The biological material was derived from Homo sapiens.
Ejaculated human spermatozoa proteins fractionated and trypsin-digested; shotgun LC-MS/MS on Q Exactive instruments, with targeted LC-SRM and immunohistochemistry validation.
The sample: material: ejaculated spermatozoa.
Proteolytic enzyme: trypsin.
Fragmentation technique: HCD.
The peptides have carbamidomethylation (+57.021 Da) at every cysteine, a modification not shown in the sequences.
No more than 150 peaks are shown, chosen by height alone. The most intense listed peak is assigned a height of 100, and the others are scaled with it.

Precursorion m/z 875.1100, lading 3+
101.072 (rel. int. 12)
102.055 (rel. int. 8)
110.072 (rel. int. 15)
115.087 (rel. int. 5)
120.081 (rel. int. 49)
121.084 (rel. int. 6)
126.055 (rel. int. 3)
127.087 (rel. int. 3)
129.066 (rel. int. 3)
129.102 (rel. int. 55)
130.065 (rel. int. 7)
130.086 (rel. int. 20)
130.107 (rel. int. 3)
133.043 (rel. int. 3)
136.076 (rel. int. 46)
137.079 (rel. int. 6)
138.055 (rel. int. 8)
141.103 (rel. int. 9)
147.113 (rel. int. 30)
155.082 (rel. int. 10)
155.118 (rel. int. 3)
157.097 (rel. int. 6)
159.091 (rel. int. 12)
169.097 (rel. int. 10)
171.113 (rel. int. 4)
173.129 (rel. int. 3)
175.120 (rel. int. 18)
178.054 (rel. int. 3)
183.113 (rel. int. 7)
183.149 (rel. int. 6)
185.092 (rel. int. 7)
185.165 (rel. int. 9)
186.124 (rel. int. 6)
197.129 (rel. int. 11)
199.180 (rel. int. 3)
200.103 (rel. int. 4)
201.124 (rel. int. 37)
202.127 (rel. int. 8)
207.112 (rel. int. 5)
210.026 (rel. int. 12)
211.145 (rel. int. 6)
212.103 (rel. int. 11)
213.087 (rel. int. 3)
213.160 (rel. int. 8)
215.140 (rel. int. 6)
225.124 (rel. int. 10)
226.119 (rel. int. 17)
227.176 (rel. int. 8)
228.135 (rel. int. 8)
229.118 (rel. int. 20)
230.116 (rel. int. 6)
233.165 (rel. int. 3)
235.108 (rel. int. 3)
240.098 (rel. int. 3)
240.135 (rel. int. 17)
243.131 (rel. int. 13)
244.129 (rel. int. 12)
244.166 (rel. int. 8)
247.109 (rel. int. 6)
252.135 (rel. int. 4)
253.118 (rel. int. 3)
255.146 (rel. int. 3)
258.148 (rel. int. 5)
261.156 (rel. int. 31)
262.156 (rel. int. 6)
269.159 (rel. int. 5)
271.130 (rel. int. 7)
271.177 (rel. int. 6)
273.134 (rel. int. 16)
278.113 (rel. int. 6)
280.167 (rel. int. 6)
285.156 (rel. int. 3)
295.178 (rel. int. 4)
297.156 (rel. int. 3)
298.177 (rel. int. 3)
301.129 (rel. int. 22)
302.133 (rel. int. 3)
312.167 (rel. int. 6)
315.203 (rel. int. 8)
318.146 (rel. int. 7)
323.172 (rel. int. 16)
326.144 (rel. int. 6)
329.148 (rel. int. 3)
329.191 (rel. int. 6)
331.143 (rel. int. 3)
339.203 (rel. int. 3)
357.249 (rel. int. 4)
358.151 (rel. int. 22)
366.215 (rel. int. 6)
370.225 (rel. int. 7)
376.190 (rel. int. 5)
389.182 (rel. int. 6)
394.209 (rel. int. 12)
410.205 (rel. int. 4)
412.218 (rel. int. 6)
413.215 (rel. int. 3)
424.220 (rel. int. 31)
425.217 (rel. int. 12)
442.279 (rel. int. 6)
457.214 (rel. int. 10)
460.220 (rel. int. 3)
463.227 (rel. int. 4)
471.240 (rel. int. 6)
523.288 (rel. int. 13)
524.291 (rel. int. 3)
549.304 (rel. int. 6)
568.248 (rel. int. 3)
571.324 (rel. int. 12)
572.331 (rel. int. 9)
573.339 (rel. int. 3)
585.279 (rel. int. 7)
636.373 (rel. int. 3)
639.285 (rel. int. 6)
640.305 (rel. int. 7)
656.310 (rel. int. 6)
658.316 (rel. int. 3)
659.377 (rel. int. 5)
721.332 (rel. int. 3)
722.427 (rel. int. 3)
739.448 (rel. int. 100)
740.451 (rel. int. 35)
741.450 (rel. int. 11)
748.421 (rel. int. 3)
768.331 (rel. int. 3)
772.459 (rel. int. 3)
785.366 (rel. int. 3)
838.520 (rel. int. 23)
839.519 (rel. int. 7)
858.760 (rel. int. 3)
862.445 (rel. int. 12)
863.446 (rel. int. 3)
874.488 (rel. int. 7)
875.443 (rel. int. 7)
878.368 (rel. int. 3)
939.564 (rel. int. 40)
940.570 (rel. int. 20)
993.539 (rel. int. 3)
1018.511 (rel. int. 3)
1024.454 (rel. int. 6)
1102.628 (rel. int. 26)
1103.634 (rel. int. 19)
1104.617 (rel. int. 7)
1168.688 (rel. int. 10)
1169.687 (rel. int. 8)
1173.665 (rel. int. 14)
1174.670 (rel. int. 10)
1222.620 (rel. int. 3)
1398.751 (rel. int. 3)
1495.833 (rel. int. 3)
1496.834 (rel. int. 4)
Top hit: NWGVQAEQQSPGPAAYTVPSLLGPR
Confidence: confident, 99%
Modifications: none
Calculated mass: 2622.3190 Da
Precursor mass error: -4.1 ppm
Cleavages seen: 15 of 24
Protein's organism: Homo sapiens
Measured neutral mass: 2622.308 Da
Residues whose order the peaks leave open: N1-W2, Q8-S10, P11-A14, P19-L21, G23-P24
Fragment annotation:
| m/z | ion |
|---|---|
| 739.45 | y7 |
| 136.08 | imm Y |
| 939.56 | y9 |
| 740.45 | y7 iso1 |
| 1102.63 | y10 |
| 838.52 | y8 |
| 358.15 | b3 |
| 301.13 | b2 |
| 940.57 | y9 iso1 |
| 1103.63 | y10 iso1 |
| 175.12 | y1 |
| 240.14 | int PAA |
| 226.12 | int GPA |
| 323.17 | int PGPA |
| 273.13 | a2 |
| 1173.67 | y11 |
| 101.07 | imm Q |
| 159.09 | imm W |
| 394.21 | int PGPAA |
| 741.45 | y7 iso2 |
| 457.21 | b4 |
| 1174.67 | y11 iso1 |
| 102.06 | imm E |
| 370.23 | y7++ |
| 585.28 | b5 |
| 839.52 | y8 iso1 |
| 329.19 | y3 |
| 137.08 | imm Y iso1 |
| 639.29 | b6-NH3 |
| 656.31 | b6 |
| 312.17 | y3-NH3 |
| 1024.45 | b9-NH3 |
| 442.28 | y4 |
| 280.17 | int TVP-H2O |
| 1496.83 | y15 iso1 |
| 252.14 | int PGP |
| 722.43 | y7-NH3 |
| 298.18 | int TVP |
| 748.42 | y15++ |
| 568.25 | b5-NH3 |
| 1495.83 | y15 |
| 329.15 | int QAE |
| 297.16 | int GPAA |
| 302.13 | b2 iso1 |
| 255.15 | y2-NH3 |
| 785.37 | b7 |
| 768.33 | b7-NH3 |
| 285.16 | int GVQ |